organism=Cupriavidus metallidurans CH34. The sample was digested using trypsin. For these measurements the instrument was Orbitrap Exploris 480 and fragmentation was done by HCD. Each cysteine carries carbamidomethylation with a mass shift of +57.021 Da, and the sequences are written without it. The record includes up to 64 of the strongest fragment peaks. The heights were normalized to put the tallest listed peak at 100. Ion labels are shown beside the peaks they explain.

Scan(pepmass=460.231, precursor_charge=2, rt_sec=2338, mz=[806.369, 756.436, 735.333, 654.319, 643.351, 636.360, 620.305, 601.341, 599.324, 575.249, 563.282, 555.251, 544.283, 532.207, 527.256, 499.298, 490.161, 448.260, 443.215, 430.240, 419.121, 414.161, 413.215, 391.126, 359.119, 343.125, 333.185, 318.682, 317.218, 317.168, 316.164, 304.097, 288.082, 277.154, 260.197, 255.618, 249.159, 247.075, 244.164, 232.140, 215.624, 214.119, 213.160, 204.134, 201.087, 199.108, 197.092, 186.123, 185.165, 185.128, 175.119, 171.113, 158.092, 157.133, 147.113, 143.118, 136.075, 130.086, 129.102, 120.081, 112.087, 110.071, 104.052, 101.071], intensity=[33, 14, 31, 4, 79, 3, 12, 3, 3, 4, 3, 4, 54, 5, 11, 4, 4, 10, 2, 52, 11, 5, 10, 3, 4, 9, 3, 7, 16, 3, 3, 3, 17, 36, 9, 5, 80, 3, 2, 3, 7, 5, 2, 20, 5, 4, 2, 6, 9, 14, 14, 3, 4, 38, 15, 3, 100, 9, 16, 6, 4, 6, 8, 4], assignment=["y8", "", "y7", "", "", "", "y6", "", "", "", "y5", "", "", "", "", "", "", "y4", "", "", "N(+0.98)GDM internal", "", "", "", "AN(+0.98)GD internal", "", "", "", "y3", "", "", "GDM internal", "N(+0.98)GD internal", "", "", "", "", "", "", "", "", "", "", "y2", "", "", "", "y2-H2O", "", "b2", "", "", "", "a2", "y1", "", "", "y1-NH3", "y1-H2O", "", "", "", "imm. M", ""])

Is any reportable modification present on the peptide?
Modified: yes (deamidation on N3).

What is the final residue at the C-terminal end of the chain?
K = lysine.

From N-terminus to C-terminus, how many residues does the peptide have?
Its length is 9 residues.

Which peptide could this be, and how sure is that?
IAN(+0.98)GDMLGK, probability 0.99

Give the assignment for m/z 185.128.
At m/z 185.128 the ion is b2, which denotes the first 2 residues (IA), charge 1+.

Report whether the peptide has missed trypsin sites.
No missed sites.